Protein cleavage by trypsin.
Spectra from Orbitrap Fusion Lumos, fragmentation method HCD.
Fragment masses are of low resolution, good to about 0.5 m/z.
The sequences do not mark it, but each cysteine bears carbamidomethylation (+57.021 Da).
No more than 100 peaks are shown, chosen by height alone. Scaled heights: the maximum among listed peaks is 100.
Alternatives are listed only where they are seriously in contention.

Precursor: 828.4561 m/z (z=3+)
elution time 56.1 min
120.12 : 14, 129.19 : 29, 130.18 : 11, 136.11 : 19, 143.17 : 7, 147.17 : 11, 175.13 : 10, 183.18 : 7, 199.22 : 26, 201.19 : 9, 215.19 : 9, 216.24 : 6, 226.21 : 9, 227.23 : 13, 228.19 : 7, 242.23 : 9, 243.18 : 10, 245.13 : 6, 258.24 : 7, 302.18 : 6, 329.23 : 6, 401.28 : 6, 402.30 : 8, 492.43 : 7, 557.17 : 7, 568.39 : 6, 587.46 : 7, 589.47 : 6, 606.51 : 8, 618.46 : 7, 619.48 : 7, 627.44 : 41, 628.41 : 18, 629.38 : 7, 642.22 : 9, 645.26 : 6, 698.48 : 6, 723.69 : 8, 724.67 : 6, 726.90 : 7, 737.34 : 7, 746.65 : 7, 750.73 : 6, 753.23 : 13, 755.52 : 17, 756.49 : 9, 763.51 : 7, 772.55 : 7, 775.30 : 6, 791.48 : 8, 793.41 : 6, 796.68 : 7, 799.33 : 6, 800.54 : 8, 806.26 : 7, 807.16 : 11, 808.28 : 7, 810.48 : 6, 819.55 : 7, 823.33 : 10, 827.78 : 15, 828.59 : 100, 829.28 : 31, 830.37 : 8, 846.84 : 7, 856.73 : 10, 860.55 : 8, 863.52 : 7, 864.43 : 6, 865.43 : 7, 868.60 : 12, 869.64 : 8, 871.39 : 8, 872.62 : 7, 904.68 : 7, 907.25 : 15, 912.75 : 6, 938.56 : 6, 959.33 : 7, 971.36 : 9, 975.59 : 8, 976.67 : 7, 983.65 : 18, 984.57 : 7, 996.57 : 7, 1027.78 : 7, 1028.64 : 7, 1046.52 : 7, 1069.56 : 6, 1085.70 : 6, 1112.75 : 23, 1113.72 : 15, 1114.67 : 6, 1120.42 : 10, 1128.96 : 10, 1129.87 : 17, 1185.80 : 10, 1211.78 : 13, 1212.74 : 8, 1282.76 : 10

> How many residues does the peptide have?
The peptide has 22 residues.

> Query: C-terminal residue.
Arginine, written R.

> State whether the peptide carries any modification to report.
The answer is no.

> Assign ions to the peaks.
175.13 y1, 201.19 y3^2+, 627.44 y5, 755.52 y6, 868.60 y7, 983.65 y8, 1112.75 y9, 1211.78 y10, 606.51 y10^2+, 1282.76 y11, 698.48 y12^2+, 807.16 y14^2+, 856.73 y15^2+, 907.25 y16^2+, 971.36 y17^2+, 1085.70 y19^2+, 753.23 y20^3+, 1185.80 y21^2+, 227.23 b2, 772.55 b7, 199.22 a2, 628.41 y5 isotope, 756.49 y6 isotope, 869.64 y7 isotope, 984.57 y8 isotope, 1113.72 y9 isotope, 1212.74 y10 isotope

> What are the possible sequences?
LISDNKTVCGLAVEDIKPELLR [firm, 99%]

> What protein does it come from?
Enoyl reductase (ER) domain-containing protein (A0A913XHW3), residues 306 to 327.

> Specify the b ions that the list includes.
b2 and b7.

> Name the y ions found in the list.
y1, y3, y5, y6, y7, y8, y9, y10, y11, y12, y14, y15, y16, y17, y19, y20 and y21.

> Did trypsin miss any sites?
1 found, after K6.